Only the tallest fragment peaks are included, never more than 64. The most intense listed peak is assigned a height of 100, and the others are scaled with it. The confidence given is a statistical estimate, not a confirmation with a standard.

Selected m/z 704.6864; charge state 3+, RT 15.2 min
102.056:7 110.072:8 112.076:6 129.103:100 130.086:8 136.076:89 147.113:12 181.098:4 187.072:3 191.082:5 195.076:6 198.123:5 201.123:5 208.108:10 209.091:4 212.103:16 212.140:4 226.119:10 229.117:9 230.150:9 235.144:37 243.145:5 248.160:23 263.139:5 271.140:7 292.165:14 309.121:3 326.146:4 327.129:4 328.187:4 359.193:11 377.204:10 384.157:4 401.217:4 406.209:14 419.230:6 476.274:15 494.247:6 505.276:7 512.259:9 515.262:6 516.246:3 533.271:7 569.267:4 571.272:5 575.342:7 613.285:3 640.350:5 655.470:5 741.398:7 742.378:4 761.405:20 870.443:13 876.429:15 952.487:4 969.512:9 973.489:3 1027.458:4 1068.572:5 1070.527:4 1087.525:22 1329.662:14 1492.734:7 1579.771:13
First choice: VYK[Formyl]NPNNGEVVETKGGNHK [60%]; [Formyl]-VYKNPNNGEVVETKGGNHK [30%]
Protein's organism: Pseudomonas aeruginosa; Precursor neutral mass: 2111.037 Da
Interpreted peaks under the best match:
147.113  y1
512.259  y5
640.350  y6
741.398  y7
870.443  y8
969.512  y9
1068.572  y10
1579.771  y15
263.139  b2
419.230  b3
533.271  b4
129.103  y1-H2O
130.086  y1-NH3
952.487  y9-NH3
401.217  b3-H2O
515.262  b4-H2O
516.246  b4-NH3
1027.458  b9-NH3
613.285  b11-NH3^2
235.144  a2
505.276  a4
243.145  internal KGG
326.146  internal NPN
328.187  internal EVV
359.193  internal ETK
102.056  imm E
110.072  imm H
136.076  imm Y

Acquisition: The sample is from Pseudomonas aeruginosa PAO1. Recorded for this sample: strain: MPAO1 mvaU-His; material: purified MvaU-His protein (gel band). The proteins had been digested by trypsin. The experiment used Q Exactive as its mass spectrometer.